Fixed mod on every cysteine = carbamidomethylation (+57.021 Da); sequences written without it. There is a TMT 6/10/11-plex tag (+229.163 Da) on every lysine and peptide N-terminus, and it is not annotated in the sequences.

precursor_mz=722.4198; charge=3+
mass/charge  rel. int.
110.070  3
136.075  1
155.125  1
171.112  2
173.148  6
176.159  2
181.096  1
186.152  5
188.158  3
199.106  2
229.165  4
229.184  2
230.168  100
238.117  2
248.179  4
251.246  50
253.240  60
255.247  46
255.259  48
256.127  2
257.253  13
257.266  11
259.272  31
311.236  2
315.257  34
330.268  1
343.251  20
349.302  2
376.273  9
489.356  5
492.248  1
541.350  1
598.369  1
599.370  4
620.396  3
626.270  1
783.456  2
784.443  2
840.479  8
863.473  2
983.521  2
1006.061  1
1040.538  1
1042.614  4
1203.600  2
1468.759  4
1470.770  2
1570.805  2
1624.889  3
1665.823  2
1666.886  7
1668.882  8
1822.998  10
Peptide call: IPTGPSADKGYMLK
Confidence: confident, 99%
Modified residues: only the fixed ones; Chemical formula: C90[13C]12H168N19[15N]3O26S; Monoisotopic mass: 2164.2534 Da; Precursor error: -7.3 ppm; Source protein: G8 domain-containing protein (MGAL_10B035197, A0A8B6DQH2); Organism: Mytilus galloprovincialis; Measured neutral mass: 2164.238 Da; Stretches of unproven order: P5-D8
Peaks accounted for:
136.08  immonium Y
230.17  cleaved tag
315.26  a1
343.25  b1
376.27  y1
489.36  y2
541.35  b3
598.37  b4
599.37  y6++
620.40  y3
783.46  y4
784.44  y10++
840.48  y5
863.47  y12++
1624.89  y11
1823.00  y13

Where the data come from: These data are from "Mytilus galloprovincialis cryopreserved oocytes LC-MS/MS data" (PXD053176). Sample organism: Mytilus galloprovincialis. Experimental condition: material: oocytes; multiplexed conditions: seawater control, DMSO 1.5 M, ethylene glycol 1.5 M, each cryoprotectant with flash freezing or monitored slow freezing; fraction: 7. Proteins were proteolysed with trypsin. Instrument: LTQ Orbitrap Elite.